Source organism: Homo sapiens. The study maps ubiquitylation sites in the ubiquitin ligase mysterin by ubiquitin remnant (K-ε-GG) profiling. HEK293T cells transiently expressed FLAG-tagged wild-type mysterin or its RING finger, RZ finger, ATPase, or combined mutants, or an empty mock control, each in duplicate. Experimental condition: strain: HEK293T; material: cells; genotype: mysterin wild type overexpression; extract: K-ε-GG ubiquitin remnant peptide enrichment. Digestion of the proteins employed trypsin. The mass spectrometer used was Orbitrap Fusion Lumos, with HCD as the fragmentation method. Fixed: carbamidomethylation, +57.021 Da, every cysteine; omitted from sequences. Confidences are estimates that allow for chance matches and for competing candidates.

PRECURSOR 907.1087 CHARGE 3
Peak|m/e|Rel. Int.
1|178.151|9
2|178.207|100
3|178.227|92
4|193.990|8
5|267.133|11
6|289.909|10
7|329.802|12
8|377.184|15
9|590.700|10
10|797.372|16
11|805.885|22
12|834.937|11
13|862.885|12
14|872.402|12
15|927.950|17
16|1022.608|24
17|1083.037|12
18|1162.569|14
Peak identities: {"267.133": "y2", "805.885": "b13²⁺", "927.950": "b15²⁺", "377.184": "y3-H2O", "797.372": "b13-NH3²⁺", "862.885": "b14-NH3²⁺"}
Possible identities:
1. QK(+114.04)VMNHVNSGCQLMLTQQLQTF | 0.60
2. something unlisted | 0.40
Measured neutral mass: 2718.304 Da